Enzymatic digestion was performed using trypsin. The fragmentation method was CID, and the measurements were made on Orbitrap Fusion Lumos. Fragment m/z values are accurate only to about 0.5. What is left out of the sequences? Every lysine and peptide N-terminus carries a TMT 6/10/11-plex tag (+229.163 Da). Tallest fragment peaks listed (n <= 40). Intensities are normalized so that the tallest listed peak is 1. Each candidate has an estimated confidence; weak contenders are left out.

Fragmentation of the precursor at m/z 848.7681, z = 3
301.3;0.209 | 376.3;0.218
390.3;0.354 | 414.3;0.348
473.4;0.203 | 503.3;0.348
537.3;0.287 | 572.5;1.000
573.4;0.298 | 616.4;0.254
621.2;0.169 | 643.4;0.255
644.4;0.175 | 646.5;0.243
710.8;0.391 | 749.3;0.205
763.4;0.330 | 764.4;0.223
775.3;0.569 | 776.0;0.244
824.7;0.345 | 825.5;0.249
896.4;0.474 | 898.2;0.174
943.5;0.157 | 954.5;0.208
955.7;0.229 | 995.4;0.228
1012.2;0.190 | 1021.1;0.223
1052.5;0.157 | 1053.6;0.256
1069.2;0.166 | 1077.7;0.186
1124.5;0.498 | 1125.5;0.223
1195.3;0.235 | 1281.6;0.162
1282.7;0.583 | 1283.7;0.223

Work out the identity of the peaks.
b4++ = 473.4, b5++ = 537.3, y5 = 621.2, b7++ = 646.5, b8++ = 710.8, y6 = 749.3, b9++ = 775.3, b10++ = 824.7, y7 = 896.4, y8 = 995.4, y9 = 1124.5, y9 iso1 = 1125.5

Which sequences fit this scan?
DKNEQAFEEVFQNANFR - 99%

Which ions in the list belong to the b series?
b4, b5, b7, b8, b9 and b10.

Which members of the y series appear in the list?
y5, y6, y7, y8 and y9.

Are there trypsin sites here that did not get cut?
Total missed: 1 (after K2).

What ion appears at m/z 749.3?
The m/z 749.3 peak is y6, meaning the last 6 residues (QNANFR), charge 1+.